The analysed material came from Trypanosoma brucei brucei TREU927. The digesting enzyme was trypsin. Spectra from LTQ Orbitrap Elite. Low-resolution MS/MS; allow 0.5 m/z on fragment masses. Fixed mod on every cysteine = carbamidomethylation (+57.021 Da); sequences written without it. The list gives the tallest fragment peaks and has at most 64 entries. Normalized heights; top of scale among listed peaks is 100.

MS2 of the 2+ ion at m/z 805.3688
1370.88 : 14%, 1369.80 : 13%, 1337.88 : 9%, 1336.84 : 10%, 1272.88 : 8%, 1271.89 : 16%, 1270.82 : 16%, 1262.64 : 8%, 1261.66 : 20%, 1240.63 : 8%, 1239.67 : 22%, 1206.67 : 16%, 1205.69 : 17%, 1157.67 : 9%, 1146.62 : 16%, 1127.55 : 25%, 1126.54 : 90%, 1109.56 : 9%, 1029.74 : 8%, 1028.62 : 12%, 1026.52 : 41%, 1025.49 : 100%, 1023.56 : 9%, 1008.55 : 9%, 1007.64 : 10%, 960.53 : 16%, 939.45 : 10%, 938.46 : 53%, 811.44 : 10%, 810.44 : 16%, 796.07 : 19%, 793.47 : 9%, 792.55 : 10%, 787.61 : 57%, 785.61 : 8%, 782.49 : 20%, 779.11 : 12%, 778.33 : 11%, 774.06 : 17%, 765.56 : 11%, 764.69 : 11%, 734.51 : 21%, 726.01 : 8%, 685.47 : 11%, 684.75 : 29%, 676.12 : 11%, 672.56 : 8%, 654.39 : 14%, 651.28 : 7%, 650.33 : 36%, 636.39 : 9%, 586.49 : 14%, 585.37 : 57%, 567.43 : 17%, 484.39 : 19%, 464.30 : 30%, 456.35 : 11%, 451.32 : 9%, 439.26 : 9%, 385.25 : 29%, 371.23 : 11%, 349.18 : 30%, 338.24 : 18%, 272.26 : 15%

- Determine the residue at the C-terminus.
  R (arginine).

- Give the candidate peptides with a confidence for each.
  AAVELTSQCWDSSR (99%)

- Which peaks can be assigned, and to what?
  349.18 (y3), 464.30 (y4), 650.33 (y5), 810.44 (y6), 938.46 (y7), 1025.49 (y8), 1126.54 (y9), 1239.67 (y10), 734.51 (y12²⁺), 371.23 (b4), 484.39 (b5), 585.37 (b6), 672.56 (b7), 960.53 (b9), 1146.62 (b10), 1261.66 (b11), 567.43 (b6-H2O), 654.39 (b7-H2O), 782.49 (b8-H2O), 456.35 (a5), 586.49 (b6 13C), 651.28 (y5 13C), 811.44 (y6 13C), 939.45 (y7 13C), 1026.52 (y8 13C), 1127.55 (y9 13C), 1240.63 (y10 13C), 1262.64 (b11 13C)

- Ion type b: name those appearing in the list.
  b4, b5, b6, b7, b9, b10 and b11.